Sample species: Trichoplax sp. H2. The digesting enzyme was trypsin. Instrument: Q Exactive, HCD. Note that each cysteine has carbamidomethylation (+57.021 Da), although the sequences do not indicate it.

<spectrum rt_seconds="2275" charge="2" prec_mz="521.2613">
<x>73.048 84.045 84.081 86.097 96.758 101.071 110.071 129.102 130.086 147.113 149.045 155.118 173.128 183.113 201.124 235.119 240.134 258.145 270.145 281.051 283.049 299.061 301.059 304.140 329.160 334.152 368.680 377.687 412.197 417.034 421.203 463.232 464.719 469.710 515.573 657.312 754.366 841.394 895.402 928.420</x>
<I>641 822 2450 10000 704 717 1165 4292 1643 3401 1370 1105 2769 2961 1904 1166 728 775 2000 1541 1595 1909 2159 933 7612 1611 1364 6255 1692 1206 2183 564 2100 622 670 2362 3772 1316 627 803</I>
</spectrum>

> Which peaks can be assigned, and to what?
147.11: y1
463.23: y4
657.31: y6
329.16: y6++
754.37: y7
377.69: y7++
841.39: y8
421.20: y8++
464.72: y9++
201.12: b2
895.40: b9
129.10: y1-H2O
130.09: y1-NH3
258.15: y2-NH3
412.20: y8-H2O++
183.11: b2-H2O
270.15: b3-H2O
173.13: a2
235.12: internal-PH
84.05: imm Q-NH3
84.08: imm K-NH3
86.10: imm L/I
101.07: imm Q
110.07: imm H

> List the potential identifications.
LSSPHGGMQK (confidence 0.99)

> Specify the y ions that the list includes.
y1, y4, y6, y7, y8 and y9.

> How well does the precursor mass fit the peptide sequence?
Theory gives m/z 521.2609; the error is then +0.7 ppm.

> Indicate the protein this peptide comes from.
Large ribosomal subunit protein uL30 (TRIADDRAFT_36785, B3SD15, Trichoplax adhaerens), residues 210 to 219.